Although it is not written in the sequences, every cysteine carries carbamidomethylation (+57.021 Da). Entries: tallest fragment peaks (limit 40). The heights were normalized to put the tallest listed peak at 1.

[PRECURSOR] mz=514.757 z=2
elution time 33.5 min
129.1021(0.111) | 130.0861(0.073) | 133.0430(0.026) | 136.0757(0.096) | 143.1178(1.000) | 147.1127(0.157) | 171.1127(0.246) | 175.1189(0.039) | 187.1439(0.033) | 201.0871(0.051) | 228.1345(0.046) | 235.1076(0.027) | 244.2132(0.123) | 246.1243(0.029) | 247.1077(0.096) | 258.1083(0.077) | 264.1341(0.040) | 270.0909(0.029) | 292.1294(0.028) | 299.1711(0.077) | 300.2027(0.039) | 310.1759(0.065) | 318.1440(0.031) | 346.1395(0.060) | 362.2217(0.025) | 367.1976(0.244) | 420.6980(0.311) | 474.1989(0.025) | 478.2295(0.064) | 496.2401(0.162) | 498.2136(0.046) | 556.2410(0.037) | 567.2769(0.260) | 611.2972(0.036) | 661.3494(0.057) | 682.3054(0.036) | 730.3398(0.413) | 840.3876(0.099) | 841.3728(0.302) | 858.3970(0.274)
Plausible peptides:
* AVQYAEGYK (confidence 99%)
Molecular formula: C47H69N11O15
Theoretical neutral mass: 1027.4975 Da
Share of listed intensity explained: 85%
Bond coverage: 7 of 8
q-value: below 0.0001
Observed mass: 1027.499 Da
Assigned peaks:
ion	m/z
y1 +K	147.1127
y2 +Y	310.1759
y3 +G	367.1976
y4 +E	496.2401
y5 +A	567.2769
y6 +Y	730.3398
y7 +Q	858.3970
b2 +AV	171.1127
b3 +Q	299.1711
y1-H2O	129.1021
y1-NH3	130.0861
y4-H2O	478.2295
y7-H2O	840.3876
y7-NH3	841.3728
y7-H2O 2+	420.6980
a2	143.1178
internal AE	201.0871
internal VQ	228.1345
internal YA	235.1076
internal AEG	258.1083
internal QY-CO	264.1341
internal QY	292.1294
immonium Y	136.0757

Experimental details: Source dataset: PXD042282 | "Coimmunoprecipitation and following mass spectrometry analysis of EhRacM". In terms of species, the sample is from Entamoeba histolytica HM-1:IMSS. Conditions of this sample: strain: HM-1:IMSS; material: trophozoites; genotype: HA-EhRacM overexpression; treatment: DSP crosslinking; medium: BIS medium; extract: anti-HA co-immunoprecipitation eluate. Peptides were generated by digestion with trypsin. The instrument used was Orbitrap Fusion Lumos.